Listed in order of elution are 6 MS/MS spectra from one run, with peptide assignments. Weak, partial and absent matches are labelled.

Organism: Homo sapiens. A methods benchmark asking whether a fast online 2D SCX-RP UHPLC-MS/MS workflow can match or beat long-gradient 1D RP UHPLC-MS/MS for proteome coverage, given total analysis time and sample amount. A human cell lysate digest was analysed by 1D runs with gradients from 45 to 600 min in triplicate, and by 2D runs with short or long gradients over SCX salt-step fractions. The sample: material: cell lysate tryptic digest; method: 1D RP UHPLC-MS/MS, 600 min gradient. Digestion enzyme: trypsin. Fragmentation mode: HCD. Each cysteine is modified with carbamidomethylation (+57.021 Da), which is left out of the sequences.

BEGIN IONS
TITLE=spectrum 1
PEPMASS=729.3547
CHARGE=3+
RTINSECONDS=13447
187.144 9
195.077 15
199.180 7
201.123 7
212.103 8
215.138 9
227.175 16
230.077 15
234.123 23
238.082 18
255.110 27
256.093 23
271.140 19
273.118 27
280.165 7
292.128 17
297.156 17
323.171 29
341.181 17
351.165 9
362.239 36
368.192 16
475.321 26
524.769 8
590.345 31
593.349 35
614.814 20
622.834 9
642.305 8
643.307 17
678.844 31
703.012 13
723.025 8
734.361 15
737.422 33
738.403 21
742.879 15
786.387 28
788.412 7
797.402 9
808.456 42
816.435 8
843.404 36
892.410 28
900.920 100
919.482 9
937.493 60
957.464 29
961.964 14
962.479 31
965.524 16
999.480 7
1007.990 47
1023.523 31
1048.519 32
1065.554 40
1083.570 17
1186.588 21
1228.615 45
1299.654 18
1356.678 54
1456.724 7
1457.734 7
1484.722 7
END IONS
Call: (+43.01)-QTIDNSQGAYQEAFDISKK [near certain]
Elemental formula: C93H144N26O35 | Error: +6.2 ppm | Share of listed intensity explained: 67% | Cleavages seen: 16 of 18 | Taxon: Homo sapiens
Annotated peaks: 362.239 (y3 +SKK), 475.321 (y4 +I), 590.345 (y5 +D), 737.422 (y6 +F), 808.456 (y7 +A), 937.493 (y8 +E), 1065.554 (y9 +Q), 1228.615 (y10 +Y), 614.814 (y10++), 1299.654 (y11 +A), 1356.678 (y12 +G), 678.844 (y12++), 1484.722 (y13 +Q), 742.879 (y13++), 786.387 (y14++ +S), 843.404 (y15++ +N), 900.920 (y16++ +D), 957.464 (y17++ +I), 1007.990 (y18++ +T), 273.118 (b2 +(+43.01)-QT), 919.482 (y8-H2O), 1048.519 (y9-NH3), 524.769 (y9-NH3++), 734.361 (y13-NH3++), 892.410 (y16-NH3++), 999.480 (y18-NH3++), 255.110 (b2-H2O), 256.093 (b2-NH3), 368.192 (b3-H2O), 187.144 (internal TI-CO), 201.123 (internal IS), 215.138 (internal TI), 230.077 (internal DN), 292.128 (internal YQ)

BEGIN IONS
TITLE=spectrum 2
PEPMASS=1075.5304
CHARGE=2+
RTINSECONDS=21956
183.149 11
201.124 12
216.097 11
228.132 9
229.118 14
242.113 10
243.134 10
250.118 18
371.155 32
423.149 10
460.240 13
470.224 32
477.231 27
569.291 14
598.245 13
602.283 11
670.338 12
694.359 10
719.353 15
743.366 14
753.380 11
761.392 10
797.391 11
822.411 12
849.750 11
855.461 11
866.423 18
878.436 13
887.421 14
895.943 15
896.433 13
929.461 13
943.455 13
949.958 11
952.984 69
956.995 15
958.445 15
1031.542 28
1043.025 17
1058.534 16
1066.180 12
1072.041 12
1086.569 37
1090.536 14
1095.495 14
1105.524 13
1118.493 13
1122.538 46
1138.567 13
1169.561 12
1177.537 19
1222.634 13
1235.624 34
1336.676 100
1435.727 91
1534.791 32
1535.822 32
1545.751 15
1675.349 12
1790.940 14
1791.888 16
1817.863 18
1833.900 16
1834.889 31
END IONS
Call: TGSPGSEVVTLQQFLEESNK [very likely]
Elemental formula: C92H148N24O35 | Error: -3.6 ppm | Share of listed intensity explained: 46% | Cleavages seen: 9 of 19 | Taxon: Homo sapiens
Annotated peaks: 477.231 (y4), 719.353 (y6 +LE), 866.423 (y7 +F), 1122.538 (y9 +QQ), 1235.624 (y10 +L), 1336.676 (y11 +T), 1435.727 (y12 +V), 1534.791 (y13 +V), 952.984 (y17++), 1105.524 (y9-NH3), 895.943 (y16-NH3++), 598.245 (b7-H2O), 1138.567 (b12-H2O), 242.113 (internal GSP), 371.155 (internal PGSE), 470.224 (internal PGSEV), 569.291 (internal PGSEVV)

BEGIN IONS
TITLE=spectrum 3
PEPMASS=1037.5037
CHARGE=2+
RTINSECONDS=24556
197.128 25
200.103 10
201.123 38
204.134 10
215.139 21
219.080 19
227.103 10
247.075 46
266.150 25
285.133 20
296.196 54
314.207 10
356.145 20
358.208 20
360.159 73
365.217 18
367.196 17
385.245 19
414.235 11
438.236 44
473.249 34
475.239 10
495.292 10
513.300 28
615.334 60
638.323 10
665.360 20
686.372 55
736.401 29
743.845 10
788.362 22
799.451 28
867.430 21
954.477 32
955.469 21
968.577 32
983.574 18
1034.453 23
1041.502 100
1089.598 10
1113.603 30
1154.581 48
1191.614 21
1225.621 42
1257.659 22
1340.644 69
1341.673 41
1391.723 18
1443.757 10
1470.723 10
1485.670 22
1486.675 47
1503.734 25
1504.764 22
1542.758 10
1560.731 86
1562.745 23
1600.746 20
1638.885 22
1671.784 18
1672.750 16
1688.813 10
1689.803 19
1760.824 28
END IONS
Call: VTIAQGYDALSSMANIAGYK as its M+1 isotope [very likely]; VTIAQ(+0.98)GYDALSSMANIAGYK [long shot]
The extra dalton could be deamidation or an isotope peak.
Elemental formula: C91H145N23O30S | Share of listed intensity explained: 50% | Cleavages seen: 15 of 19 | Taxon: Homo sapiens
Annotated peaks under the best match: 367.196 (y3 +GYK), 438.236 (y4 +A), 665.360 (y6 +NI), 736.401 (y7 +A), 867.430 (y8 +M), 954.477 (y9 +S), 1041.502 (y10 +S), 1154.581 (y11 +L), 1225.621 (y12 +A), 1340.644 (y13 +D), 1503.734 (y14 +Y), 1560.731 (y15 +G), 1688.813 (y16 +Q), 201.123 (b2 +VT), 314.207 (b3 +I), 385.245 (b4 +A), 513.300 (b5 +Q), 1486.675 (y14-NH3), 743.845 (y14-NH3++), 1671.784 (y16-NH3), 296.196 (b3-H2O), 495.292 (b5-H2O), 1689.803 (b17-NH3), 197.128 (internal TI-H2O), 200.103 (internal AQ), 215.139 (internal TI), 219.080 (internal SM), 414.235 (internal TIAQ)

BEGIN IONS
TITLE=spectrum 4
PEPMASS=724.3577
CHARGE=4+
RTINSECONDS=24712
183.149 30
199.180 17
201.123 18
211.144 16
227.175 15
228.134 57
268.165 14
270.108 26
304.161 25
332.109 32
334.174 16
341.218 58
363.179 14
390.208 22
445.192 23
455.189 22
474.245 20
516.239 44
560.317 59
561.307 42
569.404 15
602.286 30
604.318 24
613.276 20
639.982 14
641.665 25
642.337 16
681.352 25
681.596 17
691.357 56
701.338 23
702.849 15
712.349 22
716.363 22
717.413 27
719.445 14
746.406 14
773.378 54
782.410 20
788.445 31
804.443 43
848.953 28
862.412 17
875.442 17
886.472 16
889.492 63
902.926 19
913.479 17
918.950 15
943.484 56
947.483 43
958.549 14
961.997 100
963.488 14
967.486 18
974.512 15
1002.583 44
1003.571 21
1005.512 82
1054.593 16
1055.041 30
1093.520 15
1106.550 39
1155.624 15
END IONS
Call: GDPLGGCQVSPEGYAHLTHLLMGLASGR as its M+1 isotope [likely]; GDPLGGCQ(+0.98)VSPEGYAHLTHLLMGLASGR [long shot]
The extra dalton could be deamidation or an isotope peak.
Taxon: Homo sapiens
Annotated peaks under the best match: 390.208 (y4), 560.317 (y6 +GL), 691.357 (y7 +M), 804.443 (y8 +L), 1054.593 (y10 +HL), 1155.624 (y11 +T), 848.953 (y16++), 913.479 (y17++ +E), 961.997 (y18++ +P), 641.665 (y18+++), 1005.512 (y19++ +S), 1055.041 (y20++ +V), 875.442 (y25+++), 270.108 (b3 +GDP), 1093.520 (b21-NH3++), 228.134 (internal LGG), 268.165 (internal PLG), 613.276 (internal PLGGCQ)

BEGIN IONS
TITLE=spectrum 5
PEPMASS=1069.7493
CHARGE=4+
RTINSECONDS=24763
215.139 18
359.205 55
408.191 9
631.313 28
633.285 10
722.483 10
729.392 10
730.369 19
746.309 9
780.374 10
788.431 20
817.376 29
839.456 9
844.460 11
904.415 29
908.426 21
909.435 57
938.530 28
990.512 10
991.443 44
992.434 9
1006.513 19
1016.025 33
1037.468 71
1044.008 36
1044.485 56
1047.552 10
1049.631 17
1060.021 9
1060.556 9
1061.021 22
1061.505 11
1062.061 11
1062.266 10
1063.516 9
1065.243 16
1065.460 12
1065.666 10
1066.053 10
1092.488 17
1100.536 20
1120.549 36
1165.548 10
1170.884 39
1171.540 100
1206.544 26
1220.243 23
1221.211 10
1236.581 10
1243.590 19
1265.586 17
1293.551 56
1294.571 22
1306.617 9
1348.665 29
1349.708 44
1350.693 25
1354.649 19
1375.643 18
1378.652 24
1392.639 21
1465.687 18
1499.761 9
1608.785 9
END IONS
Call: RMYTDIQEPMLSAAQEQFGGNPFASLVSNTSSGEGSQPSR as its M+1 isotope [toss-up]; RMYTDIQEPMLSAAQEQFGGN(+0.98)PFASLVSNTSSGEGSQPSR [long shot]; RMYTDIQEPMLSAAQ(+0.98)EQFGGNPFASLVSNTSSGEGSQPSR [long shot]; RMYTDIQEPMLSAAQEQ(+0.98)FGGNPFASLVSNTSSGEGSQPSR [long shot]
Taxon: Homo sapiens
Annotated peaks under the best match: 359.205 (y3 +PSR), 631.313 (y6 +GSQ), 817.376 (y8 +GE), 904.415 (y9 +S), 991.443 (y10 +S), 1092.488 (y11 +T), 1206.544 (y12 +N), 1293.551 (y13 +S), 1392.639 (y14 +V), 780.374 (b6), 908.426 (b7 +Q), 1037.468 (b8 +E), 1265.586 (b10 +PM), 633.285 (b10++), 1378.652 (b11 +L), 1465.687 (b12 +S), 1306.617 (b23++), 1061.505 (b18-H2O++), 1065.243 (prec-NH3++++), 909.435 (b7 13C)

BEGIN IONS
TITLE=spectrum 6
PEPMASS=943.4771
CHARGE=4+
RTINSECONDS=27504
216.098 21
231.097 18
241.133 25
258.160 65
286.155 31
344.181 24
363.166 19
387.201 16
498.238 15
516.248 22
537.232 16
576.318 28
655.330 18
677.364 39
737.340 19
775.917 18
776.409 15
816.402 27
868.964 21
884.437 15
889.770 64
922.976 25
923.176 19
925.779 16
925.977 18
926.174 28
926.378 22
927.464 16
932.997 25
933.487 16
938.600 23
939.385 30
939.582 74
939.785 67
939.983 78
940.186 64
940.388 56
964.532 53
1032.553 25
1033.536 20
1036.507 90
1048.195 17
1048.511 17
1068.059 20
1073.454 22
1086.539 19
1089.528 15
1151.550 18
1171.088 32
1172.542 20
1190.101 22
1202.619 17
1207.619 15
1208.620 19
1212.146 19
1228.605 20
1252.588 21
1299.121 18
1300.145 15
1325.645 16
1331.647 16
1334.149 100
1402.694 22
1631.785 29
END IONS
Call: WVTEIFSQIPNN(+0.98)GLPRPNFGHLTDPFDTPAFNK [likely]; WVTEIFSQIPNNGLPRPN(+0.98)FGHLTDPFDTPAFNK [long shot]
Positional isomers that this scan does not fully resolve.
Taxon: Homo sapiens
Annotated peaks under the best match: 576.318 (y5), 677.364 (y6 +T), 1036.507 (y9 +PFD), 1151.550 (y10 +D), 1252.588 (y11 +T), 1171.088 (y21++), 1228.605 (y22++ +N(+0.98)), 1334.149 (y24++ +PN), 889.770 (y24+++), 1048.195 (y28+++), 286.155 (b2 +WV), 387.201 (b3 +T), 516.248 (b4 +E), 776.409 (b6 +IF), 927.464 (b16++), 1325.645 (y24-NH3++), 498.238 (b4-H2O), 258.160 (a2), 344.181 (internal TEI), 363.166 (internal FSQ)